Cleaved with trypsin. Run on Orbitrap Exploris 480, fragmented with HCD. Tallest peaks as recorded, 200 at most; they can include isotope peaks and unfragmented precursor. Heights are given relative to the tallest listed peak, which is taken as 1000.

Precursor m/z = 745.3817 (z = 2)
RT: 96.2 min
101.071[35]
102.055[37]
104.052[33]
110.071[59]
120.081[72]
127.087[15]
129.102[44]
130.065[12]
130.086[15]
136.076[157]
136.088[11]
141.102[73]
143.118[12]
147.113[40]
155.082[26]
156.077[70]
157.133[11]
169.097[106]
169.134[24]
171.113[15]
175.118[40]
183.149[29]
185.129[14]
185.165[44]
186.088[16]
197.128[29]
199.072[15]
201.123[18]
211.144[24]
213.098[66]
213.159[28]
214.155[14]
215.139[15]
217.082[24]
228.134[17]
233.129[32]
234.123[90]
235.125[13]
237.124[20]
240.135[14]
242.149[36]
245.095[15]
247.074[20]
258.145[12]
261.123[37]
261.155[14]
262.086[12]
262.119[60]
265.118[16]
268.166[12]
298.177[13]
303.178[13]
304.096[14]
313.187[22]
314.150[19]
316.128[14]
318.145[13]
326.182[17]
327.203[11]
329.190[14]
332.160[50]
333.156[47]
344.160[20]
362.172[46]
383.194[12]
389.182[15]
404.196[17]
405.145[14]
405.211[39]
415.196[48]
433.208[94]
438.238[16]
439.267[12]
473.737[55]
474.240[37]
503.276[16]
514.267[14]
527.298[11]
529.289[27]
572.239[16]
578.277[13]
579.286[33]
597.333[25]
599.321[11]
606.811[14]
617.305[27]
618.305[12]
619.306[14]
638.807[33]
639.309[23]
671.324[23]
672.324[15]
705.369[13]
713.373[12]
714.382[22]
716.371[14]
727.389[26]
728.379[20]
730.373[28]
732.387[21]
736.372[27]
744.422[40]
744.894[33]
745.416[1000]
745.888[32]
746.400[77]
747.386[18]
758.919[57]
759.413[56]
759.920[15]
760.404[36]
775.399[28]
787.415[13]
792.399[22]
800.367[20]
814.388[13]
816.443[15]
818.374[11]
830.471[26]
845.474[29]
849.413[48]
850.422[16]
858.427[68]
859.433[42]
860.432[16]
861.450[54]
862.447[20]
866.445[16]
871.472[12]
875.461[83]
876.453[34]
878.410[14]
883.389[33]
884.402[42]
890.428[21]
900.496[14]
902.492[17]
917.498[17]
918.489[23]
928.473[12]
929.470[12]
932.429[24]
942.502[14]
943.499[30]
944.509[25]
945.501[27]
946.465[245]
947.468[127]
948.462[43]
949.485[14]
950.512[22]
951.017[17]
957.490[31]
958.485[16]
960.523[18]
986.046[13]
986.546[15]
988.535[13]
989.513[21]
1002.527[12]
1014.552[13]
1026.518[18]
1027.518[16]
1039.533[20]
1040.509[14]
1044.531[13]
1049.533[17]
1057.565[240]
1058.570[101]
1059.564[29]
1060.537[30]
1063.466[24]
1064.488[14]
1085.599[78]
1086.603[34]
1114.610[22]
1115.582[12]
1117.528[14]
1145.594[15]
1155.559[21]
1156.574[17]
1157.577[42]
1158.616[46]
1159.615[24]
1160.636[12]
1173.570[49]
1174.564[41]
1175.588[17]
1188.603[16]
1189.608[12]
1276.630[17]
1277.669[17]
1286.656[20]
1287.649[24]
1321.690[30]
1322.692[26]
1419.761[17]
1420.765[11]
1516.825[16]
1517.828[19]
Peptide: APYTPVTYGTLIGH
Probability: 90%
Mods: none
Share of listed intensity explained: 24%
Bonds covered: 11 of 13
Annotation:
110.071 → imm H
136.076 → imm Y
141.102 → a2+
156.077 → y1+
169.097 → b2+
213.098 → y2+
298.177 → internal-TPV
314.150 → b3-H2O+
326.182 → y3+
332.160 → b3+
344.160 → internal-PYT-H2O
362.172 → internal-PYT
405.211 → a4+
415.196 → b4-H2O+
433.208 → b4+
439.267 → y4+
529.289 → y10++
597.333 → y6+
619.306 → internal-PVTYGT
730.373 → b7+
736.372 → p-H2O++
760.404 → y7+
861.450 → y8+
862.447 → y8+ M+1
942.502 → y9-H2O+
960.523 → y9+
1057.565 → y10+
1058.570 → y10+ M+1
1059.564 → y10+ M+2
1158.616 → y11+
1159.615 → y11+ M+1
1277.669 → b12+
1321.690 → y12+
1322.692 → y12+ M+1